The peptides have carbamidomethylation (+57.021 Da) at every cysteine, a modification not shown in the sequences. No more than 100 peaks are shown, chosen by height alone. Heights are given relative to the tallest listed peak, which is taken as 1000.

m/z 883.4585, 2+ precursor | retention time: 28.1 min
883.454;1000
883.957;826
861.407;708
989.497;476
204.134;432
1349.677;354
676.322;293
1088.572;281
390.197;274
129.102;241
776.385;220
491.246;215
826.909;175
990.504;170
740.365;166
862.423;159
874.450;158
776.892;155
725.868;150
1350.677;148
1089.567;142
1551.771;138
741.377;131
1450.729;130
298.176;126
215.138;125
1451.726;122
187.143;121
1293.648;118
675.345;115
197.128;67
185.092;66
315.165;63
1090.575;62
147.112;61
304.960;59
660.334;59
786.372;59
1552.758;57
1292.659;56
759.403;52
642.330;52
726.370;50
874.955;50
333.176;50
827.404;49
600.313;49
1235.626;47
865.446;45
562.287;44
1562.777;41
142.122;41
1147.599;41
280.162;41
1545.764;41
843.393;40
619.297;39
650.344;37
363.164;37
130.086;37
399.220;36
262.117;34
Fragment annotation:
- precursor^2, 883.454
- precursor^2+i, 883.957
- y10, 861.407
- y11, 989.497
- y2, 204.134
- y15, 1349.677
- y8, 676.322
- y12, 1088.572
- y4, 390.197
- y1-H2O, 129.102
- y17^2, 776.385
- y5, 491.246
- y18^2, 826.909
- y11+i, 990.504
- precursor-H2O^2, 874.450
- y17^2+i, 776.892
- y16^2, 725.868
- y15+i, 1350.677
- y12+i, 1089.567
- y17, 1551.771
- y16, 1450.729
- b3-H2O, 298.176
- b2, 215.138
- y16+i, 1451.726
- a2, 187.143
- y15^2, 675.345
- b2-H2O, 197.128
- y3-H2O, 315.165
- y12+2i, 1090.575
- y1, 147.112
- b7-H2O, 660.334
- y9-H2O, 786.372
- y14, 1292.659
- b8-H2O, 759.403
- y16^2+i, 726.370
- precursor-H2O^2+i, 874.955
- y3, 333.176
- y18^2+i, 827.404
- y13, 1235.626
- y6, 562.287
- b17, 1562.777
- b12, 1147.599
- b17-NH3, 1545.764
- y10-H2O, 843.393
- y7, 619.297
- internal TGGF, 363.164
- y1-NH3, 130.086
- b4-H2O, 399.220
- internal GGF, 262.117
Possible identities:
1. LTTTGGFVKGQGGATGEGK: confident
PTMs: none
Formula: C75H124N22O27
Calculated mass: 1764.9006 Da
Error: +1.0 ppm
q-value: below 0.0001
Species: Dreissena polymorpha
Observed mass: 1764.902 Da
Order not shown by the fragments: G10-Q11

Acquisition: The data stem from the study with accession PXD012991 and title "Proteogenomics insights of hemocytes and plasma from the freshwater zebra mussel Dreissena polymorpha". Sample: Dreissena polymorpha. Cleavage enzyme: trypsin. Instrument of acquisition: Q Exactive.